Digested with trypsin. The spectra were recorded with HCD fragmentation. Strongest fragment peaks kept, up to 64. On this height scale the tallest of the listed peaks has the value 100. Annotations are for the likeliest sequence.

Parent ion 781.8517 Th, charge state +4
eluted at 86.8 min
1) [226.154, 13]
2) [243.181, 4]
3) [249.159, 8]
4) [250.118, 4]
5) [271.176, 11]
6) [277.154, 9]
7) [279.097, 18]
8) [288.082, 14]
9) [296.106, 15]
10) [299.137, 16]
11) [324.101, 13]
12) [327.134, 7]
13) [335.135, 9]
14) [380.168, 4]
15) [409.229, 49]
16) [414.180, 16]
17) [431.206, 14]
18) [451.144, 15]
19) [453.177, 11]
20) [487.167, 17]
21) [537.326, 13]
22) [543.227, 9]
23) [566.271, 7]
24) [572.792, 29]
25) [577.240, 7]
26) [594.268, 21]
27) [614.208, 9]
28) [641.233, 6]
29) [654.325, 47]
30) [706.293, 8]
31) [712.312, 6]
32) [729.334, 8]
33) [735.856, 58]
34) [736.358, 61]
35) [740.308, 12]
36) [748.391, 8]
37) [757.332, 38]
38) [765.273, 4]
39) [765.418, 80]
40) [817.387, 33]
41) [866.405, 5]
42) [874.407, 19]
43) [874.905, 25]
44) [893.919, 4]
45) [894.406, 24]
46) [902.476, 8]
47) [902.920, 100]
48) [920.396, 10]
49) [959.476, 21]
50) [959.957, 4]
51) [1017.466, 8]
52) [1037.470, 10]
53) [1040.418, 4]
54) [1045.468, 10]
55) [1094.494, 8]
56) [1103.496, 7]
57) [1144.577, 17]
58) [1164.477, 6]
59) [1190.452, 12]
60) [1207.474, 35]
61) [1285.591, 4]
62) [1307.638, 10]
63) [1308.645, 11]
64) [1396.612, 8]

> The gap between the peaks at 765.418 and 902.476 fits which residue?
Spacing 137.058 -> histidine (H), residue mass 137.059.

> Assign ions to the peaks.
226.154 int KP; 243.181 a(2); 271.176 b(2); 279.097 int YD; 288.082 int DGD; 296.106 int C[Carbamidomethyl]Y-CO; 299.137 int YY-CO; 324.101 int C[Carbamidomethyl]Y; 327.134 int YY; 335.135 int GNY; 380.168 int GQGH; 409.229 y(3); 414.180 b(3)-NH3; 431.206 b(3); 451.144 int YDGD; 487.167 int C[Carbamidomethyl]YY; 537.326 y(4); 566.271 a(4); 572.792 y(10)(2+); 577.240 b(4)-NH3; 594.268 b(4); 654.325 y(11)(2+); 729.334 a(5); 735.856 y(12)(2+); 736.358 y(12)(2+) 13C; 740.308 b(5)-NH3; 748.391 y(6)-NH3; 757.332 b(5); 765.418 y(6); 817.387 y(13)(2+); 874.407 y(14)(2+); 874.905 y(14)(2+) 13C; 894.406 y(15)-NH3(2+); 902.476 y(7); 902.920 y(15)(2+); 920.396 b(6); 1094.494 y(19)-NH3(2+); 1144.577 y(10); 1190.452 b(9)-NH3; 1207.474 b(9); 1307.638 y(11); 1308.645 y(11) 13C

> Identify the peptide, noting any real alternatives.
[Carbamyl]-KVC[Carbamidomethyl]YYYDGDIGNYYYGQGHPMKPHR
Probability correct: 99%